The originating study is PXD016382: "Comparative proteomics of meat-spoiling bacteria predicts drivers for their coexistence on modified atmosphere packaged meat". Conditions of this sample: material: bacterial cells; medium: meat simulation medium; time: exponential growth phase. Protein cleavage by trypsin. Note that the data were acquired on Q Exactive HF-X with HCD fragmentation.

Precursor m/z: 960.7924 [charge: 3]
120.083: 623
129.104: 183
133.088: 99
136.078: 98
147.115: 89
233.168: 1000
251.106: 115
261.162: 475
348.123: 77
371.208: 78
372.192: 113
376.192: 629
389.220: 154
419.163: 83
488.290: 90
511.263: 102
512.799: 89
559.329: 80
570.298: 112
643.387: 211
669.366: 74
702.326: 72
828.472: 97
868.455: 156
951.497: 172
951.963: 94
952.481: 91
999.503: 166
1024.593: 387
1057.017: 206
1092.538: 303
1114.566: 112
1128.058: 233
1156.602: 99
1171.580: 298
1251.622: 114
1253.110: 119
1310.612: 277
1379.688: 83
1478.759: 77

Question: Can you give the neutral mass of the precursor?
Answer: 2879.355 Da; that is (m/z − 1.00728) times 3.

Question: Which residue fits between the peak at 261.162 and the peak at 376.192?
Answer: The separation is 115.030, consistent with aspartate (D) at residue mass 115.027.

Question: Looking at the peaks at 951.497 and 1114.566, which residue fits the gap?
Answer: The spacing of 163.069 matches tyrosine (Y), whose residue mass is 163.063.

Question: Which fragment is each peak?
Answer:
- a2, 233.17
- b3, 376.19
- imm(F), 120.08
- b2, 261.16
- y20^2+, 1092.54
- y22^2+, 1171.58
- b24^2+, 1310.61
- y21^2+, 1128.06
- y19^2+, 1057.02
- y1-H2O, 129.10
- y9, 951.50
- y18^2+, 999.50
- y16^2+, 868.46
- y3, 389.22
- y23^2+, 1253.11
- YS internal, 251.11
- y11, 1251.62
- y3-NH3, 372.19
- y10, 1114.57
- imm(Y), 136.08
- y4, 488.29
- y1, 147.12
- y12, 1379.69
- y5, 559.33
- y3-H2O, 371.21
- y13, 1478.76

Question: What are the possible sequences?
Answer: FIDYSAADFDSGLVQHYGSFTAVQNK
How sure: fairly high
Lower-ranked matches: none in contention

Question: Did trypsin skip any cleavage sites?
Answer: There are none.

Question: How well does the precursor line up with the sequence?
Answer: Error +5.3 ppm vs. calculated m/z 960.7874.